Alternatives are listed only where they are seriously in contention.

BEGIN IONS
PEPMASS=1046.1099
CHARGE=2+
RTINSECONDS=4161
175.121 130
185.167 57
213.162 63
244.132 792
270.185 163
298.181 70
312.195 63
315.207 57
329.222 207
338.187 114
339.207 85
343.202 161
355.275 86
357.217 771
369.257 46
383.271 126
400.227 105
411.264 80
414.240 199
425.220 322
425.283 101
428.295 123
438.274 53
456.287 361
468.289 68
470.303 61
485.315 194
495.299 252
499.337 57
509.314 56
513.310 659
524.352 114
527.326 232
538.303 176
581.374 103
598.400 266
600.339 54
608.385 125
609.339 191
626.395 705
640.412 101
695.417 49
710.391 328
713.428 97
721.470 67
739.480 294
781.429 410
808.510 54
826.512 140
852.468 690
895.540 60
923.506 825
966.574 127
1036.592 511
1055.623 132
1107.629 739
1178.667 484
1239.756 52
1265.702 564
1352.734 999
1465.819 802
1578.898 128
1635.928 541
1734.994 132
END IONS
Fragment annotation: y14 = 1352.734; y9 = 923.506; y15 = 1465.819; b3 = 244.132; b4 = 357.217; y11 = 1107.629; b7 = 626.395; y8 = 852.468; b6 = 513.310; y13 = 1265.702; y17 = 1635.928; y10 = 1036.592; y12 = 1178.667; y7 = 781.429; b5 = 456.287; y6 = 710.391; y3 = 425.220; b8 = 739.480; a7 = 598.400; b6-H2O = 495.299; a4 = 329.222; a6 = 485.315; y5 = 609.339; y4 = 538.303; internal GVI = 270.185; internal SAAL = 343.202; b9 = 826.512; b12 = 1055.623; y18 = 1734.994; y1 = 175.121; y16 = 1578.898; b11-H2O = 966.574; internal IVGI = 383.271; b7-H2O = 608.385; a5 = 428.295; y2 = 338.187; b4-H2O = 339.207; b8-H2O = 721.470; internal VI = 213.162; b10-H2O = 895.540; internal VI-CO = 185.167; b9-H2O = 808.510; b5-H2O = 438.274; b14 = 1239.756; internal GVIV = 369.257
Possible identities:
1. SGVIVGILSSAALAAATALSYR 99%
Molecular formula: C93H159N25O29; Precursor error: +15.1 ppm; Explained intensity: 89%; Cleavages seen: 19 of 21; Protein match: DUF3042 family protein (KII88_07185, A0AB35G150); Location: 6-27; Organism: Leuconostoc gelidum; Order not fixed by the main ion series: S1-V3

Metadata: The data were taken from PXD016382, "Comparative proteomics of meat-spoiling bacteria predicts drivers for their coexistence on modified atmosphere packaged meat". Sample details: material: bacterial cells; medium: meat simulation medium; time: exponential growth phase. The proteins underwent trypsin digestion. Data were collected with HCD fragmentation on Q Exactive HF-X.